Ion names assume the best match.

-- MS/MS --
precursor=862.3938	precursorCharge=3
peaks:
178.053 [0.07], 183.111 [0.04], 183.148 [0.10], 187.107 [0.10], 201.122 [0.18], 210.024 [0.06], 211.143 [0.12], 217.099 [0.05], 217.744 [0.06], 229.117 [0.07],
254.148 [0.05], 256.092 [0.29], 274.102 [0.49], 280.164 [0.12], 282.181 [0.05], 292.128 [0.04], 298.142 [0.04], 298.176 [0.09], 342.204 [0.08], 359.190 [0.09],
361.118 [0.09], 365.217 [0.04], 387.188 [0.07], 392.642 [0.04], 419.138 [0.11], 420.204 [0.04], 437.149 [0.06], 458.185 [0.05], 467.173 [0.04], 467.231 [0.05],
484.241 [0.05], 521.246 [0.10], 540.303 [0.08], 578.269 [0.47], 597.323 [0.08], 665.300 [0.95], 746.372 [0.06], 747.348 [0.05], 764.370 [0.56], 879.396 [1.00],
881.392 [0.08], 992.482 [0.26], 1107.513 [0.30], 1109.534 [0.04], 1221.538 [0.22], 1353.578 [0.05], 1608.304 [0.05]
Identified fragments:
y3 +MNR: 420.204
y4 +T: 521.246
y5 +G: 578.269
y6 +S: 665.300
y7 +V: 764.370
y8 +D: 879.396
y9 +I: 992.482
y10 +D: 1107.513
y11 +N: 1221.538
b3 +ASD: 274.102
b4 +L: 387.188
b5 +P: 484.241
b6 +L: 597.323
y7-17: 747.348
b3-18: 256.092
a4: 359.190
internal-LS-18: 183.111
internal-LP-28: 183.148
internal-VS: 187.107
internal-LS: 201.122
internal-LP: 211.143
internal-DL: 229.117
internal-PLS-18: 280.164
internal-PLS: 298.176
internal-MND: 361.118
internal-EC(cam)F-18: 419.138
internal-EC(cam)F: 437.149
internal-NDID: 458.185
internal-PLSIE: 540.303
Peptide: ASDLPLSIEC(cam)FMNDIDVSGTMNR, confident, 99%
Intensity explained: 87% | Bonds covered: 13 of 22 | Protein: Heat shock 70 kDa protein 4 (Hspa4, Q61316) | Residues: 281-303 | Precursor neutral mass: 2584.160 Da

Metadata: The analysed material came from Mus musculus. Conditions of this sample: strain: C57BL/6J; material: testis; time: 8 weeks of age; extract: calmodulin immunoprecipitation eluate. The peptides come from proteins digested with trypsin. Note that the instrument was Q Exactive HF. The software merged each recognised isotope cluster into one peak at charge 1.